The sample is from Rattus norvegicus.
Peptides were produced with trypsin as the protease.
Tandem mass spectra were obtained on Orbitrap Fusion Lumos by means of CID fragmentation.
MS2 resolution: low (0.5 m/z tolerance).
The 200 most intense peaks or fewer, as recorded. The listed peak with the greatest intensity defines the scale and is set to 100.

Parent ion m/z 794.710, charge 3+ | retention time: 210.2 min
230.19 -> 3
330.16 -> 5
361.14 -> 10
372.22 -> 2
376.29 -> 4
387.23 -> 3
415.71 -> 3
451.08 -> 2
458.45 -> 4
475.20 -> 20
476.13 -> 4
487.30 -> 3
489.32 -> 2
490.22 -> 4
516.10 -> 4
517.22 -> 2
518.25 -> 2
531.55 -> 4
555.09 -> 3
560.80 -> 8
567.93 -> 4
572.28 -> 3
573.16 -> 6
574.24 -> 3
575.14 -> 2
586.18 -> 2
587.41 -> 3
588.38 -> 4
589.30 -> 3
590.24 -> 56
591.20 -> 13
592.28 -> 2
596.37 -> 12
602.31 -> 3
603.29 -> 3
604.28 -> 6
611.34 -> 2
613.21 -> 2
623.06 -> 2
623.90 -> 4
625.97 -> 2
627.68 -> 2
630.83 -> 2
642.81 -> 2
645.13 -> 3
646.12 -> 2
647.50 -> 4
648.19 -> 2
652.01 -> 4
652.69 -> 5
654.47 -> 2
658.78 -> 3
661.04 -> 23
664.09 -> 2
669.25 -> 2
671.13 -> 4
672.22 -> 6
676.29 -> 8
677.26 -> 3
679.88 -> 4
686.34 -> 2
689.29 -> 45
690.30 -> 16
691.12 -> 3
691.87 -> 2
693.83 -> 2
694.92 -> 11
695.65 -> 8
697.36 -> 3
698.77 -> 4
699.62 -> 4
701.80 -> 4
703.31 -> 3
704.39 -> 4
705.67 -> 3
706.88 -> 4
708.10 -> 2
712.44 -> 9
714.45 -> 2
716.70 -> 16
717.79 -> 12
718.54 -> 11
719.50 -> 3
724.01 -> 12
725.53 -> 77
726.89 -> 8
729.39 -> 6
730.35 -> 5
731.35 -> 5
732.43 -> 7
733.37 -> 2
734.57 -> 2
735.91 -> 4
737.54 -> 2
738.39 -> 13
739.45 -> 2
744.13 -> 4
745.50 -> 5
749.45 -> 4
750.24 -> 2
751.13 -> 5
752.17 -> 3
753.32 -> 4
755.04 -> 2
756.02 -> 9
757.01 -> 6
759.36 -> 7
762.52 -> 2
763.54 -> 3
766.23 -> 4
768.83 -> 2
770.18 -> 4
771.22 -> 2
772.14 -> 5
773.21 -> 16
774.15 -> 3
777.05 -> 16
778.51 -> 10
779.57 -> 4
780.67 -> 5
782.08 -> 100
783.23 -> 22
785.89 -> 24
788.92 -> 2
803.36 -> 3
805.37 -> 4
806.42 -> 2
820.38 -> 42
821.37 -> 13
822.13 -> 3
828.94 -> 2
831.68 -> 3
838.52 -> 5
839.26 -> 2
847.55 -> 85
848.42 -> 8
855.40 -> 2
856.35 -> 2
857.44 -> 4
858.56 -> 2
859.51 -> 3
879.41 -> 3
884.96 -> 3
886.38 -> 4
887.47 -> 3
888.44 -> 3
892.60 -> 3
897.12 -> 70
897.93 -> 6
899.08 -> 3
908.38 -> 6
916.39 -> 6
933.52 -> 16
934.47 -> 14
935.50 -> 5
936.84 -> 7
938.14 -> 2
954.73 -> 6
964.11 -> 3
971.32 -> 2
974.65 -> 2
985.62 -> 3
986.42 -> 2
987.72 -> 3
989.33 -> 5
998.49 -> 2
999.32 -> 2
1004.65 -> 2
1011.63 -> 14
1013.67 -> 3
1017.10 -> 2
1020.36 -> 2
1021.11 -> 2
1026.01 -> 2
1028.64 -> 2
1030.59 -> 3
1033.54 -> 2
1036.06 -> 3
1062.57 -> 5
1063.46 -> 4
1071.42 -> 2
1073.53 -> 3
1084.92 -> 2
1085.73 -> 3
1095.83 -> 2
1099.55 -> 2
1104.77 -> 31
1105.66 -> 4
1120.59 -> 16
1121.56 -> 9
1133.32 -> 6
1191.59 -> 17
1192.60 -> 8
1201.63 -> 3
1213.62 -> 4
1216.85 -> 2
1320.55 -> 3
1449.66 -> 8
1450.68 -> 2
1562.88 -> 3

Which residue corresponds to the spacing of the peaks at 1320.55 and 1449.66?
Measured gap 129.11 versus residue mass 129.04: a match to glutamate (E).

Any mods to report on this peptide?
Yes, as follows: a TMT 6/10/11-plex tag on the N-terminus.

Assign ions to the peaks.
| m/z | ion |
|---|---|
| 361.14 | y2 |
| 475.20 | y3 |
| 590.24 | y4 |
| 689.29 | y5 |
| 820.38 | y6 |
| 933.52 | y7 |
| 1062.57 | y8 |
| 604.28 | b3 |
| 718.54 | b4 |
| 805.37 | b5 |
| 1120.59 | b8 |
| 1320.55 | b10 |
| 661.04 | b10++ |
| 1449.66 | b11 |
| 725.53 | b11++ |
| 782.08 | b12++ |
| 847.55 | b13++ |
| 897.12 | b14++ |
| 1104.77 | b17++ |
| 596.37 | y9++ or b9++ |
| 1011.63 | b16++ or y17-H2O++ |
| 1191.59 | y9 or b9 |
| 476.13 | y3 iso1 |
| 591.20 | y4 iso1 |
| 690.30 | y5 iso1 |
| 719.50 | b4 iso1 |
| 806.42 | b5 iso1 |
| 821.37 | y6 iso1 |
| 1063.46 | y8 iso1 |
| 1121.56 | b8 iso1 |
| 1450.68 | b11 iso1 |

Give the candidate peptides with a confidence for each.
(tmt)-LNFNSEGEAEELMVDNWR - 0.99

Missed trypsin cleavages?
There are none.